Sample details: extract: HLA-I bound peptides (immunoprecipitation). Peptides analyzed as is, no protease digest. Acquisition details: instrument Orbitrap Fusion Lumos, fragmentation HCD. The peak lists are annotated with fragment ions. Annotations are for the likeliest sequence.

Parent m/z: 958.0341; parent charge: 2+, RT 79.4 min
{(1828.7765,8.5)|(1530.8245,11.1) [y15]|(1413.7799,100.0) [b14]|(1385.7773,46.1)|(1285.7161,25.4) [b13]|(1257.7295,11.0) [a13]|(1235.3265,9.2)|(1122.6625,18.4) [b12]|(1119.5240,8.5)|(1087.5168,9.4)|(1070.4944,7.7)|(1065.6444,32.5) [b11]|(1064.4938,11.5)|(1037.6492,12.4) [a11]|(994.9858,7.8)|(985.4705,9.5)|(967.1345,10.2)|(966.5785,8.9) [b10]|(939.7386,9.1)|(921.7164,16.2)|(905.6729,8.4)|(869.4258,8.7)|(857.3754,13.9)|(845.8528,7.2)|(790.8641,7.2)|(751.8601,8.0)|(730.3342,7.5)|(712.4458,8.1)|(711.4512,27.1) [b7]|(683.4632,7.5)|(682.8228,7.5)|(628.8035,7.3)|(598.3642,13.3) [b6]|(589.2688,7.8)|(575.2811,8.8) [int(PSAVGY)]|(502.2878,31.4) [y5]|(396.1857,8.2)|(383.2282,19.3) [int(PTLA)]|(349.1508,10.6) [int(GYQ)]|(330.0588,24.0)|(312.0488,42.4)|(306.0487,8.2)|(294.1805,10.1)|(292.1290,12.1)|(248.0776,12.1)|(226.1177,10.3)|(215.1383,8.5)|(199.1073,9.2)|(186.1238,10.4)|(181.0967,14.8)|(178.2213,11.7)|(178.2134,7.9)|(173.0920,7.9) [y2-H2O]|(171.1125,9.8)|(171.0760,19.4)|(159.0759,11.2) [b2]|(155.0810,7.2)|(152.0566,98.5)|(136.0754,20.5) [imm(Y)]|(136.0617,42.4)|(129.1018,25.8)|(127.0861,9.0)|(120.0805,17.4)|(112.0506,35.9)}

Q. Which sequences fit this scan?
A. {"SALLGRIPSAVGYQPTLAT": "almost certain"}